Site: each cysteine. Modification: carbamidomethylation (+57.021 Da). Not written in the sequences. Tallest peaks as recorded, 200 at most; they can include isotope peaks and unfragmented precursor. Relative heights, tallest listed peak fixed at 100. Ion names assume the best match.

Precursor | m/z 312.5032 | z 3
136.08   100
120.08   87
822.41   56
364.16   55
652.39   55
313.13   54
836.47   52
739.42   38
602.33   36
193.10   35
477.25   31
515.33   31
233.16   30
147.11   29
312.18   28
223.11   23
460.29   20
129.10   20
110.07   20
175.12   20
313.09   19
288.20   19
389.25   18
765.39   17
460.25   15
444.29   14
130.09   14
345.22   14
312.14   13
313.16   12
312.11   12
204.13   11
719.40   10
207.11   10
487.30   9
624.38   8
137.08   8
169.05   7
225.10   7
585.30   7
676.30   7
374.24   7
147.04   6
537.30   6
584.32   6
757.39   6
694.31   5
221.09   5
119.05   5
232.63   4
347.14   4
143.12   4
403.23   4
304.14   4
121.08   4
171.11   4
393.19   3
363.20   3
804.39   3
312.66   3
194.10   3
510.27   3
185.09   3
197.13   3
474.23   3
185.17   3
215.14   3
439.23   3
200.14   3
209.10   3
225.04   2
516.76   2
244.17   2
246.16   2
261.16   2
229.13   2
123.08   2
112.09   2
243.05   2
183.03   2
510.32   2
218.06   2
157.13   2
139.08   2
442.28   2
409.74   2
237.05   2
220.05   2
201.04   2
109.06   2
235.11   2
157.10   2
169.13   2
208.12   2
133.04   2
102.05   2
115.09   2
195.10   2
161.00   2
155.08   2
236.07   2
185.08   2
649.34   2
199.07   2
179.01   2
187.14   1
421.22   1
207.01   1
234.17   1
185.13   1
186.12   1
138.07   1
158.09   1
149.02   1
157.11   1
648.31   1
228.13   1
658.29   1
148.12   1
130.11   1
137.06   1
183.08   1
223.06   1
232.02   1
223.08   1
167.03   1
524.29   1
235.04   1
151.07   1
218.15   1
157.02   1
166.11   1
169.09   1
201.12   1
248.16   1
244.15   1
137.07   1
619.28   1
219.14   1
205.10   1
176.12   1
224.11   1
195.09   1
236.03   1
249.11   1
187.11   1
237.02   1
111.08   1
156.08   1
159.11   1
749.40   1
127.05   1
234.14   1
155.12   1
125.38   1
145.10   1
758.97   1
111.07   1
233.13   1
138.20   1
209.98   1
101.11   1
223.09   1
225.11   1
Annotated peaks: 101.11 -> imm K; 109.06 -> y2-NH3 2+; 112.09 -> imm R-NH3; 129.10 -> y1-H2O; 130.09 -> y1-NH3; 130.11 -> y1-H2O iso1; 136.08 -> imm Y; 137.08 -> imm Y iso1; 143.12 -> a2; 147.11 -> y1; 148.12 -> y1 iso1; 157.10 -> y3-H2O 2+; 171.11 -> b2; 234.14 -> y2; 244.15 -> y4 2+; 487.30 -> y4; 584.32 -> y5-H2O; 585.30 -> y5-NH3; 602.33 -> y5; 765.39 -> y6; 804.39 -> y7-H2O; 822.41 -> y7
Call: LGYDRPSK, firm
PTMs: none | Mass error: +0.6 ppm | Explained intensity: 25% | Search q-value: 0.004 | Observed mass: 934.488 Da | Order taken from the database: R5-P6

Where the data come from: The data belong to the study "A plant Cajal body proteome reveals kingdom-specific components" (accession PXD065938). Taxonomy: Nicotiana benthamiana. Experimental condition: material: leaf nuclear fractions and isolated Cajal bodies; extract: fluorescence-activated sorted nuclei and particles, crosslink reversed; method: label-free, Orbitrap Exploris 480, top20 HCD; pooled peak list. Enzymatic digestion was performed using trypsin. Charge deconvolution was applied to those fragments whose charge was readable.